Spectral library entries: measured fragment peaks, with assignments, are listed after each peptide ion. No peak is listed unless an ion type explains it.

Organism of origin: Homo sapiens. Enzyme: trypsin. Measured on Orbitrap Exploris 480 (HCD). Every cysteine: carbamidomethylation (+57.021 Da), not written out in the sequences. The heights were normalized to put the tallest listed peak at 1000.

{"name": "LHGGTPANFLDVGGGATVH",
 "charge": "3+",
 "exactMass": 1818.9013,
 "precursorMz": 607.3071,
 "moz": [110.071, 120.081, 156.077, 251.151, 255.146, 282.152, 283.142, 374.690, 376.188, 448.229, 466.243, 541.279, 598.291, 634.329, 697.361, 748.370, 812.387, 878.421, 895.454, 925.471, 1123.543],
 "h": [150, 1000, 538, 98, 135, 106, 75, 94, 75, 203, 206, 163, 464, 155, 113, 592, 386, 65, 296, 112, 105],
 "assignment": ["immonium H", "immonium F", "y_1", "b_2", "y_2", "b_6++", "internal-PAN", "b_8++", "internal-FLD", "b_9++", "b_5", "y_6", "y_7", "b_7", "y_8", "b_8", "y_9", "b_9-NH3", "b_9", "y_10", "b_11"]}
Chance of being right: 99%

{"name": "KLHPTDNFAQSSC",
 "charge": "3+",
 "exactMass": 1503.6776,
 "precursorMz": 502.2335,
 "moz": [110.071, 120.081, 133.043, 179.049, 248.070, 266.081, 361.237, 379.244, 395.202, 477.247, 512.768, 806.413, 953.482, 1007.501, 1024.516],
 "h": [204, 420, 309, 1000, 55, 249, 71, 161, 50, 117, 54, 137, 107, 60, 173],
 "assignment": ["immonium H", "immonium F", "immonium C(cam)", "y_1", "y_2-H2O", "y_2", "b_3-H2O", "b_3", "b_7-NH3++", "b_8++", "b_9++", "b_7", "b_8", "b_9-NH3", "b_9"]}
Chance of being right: 99%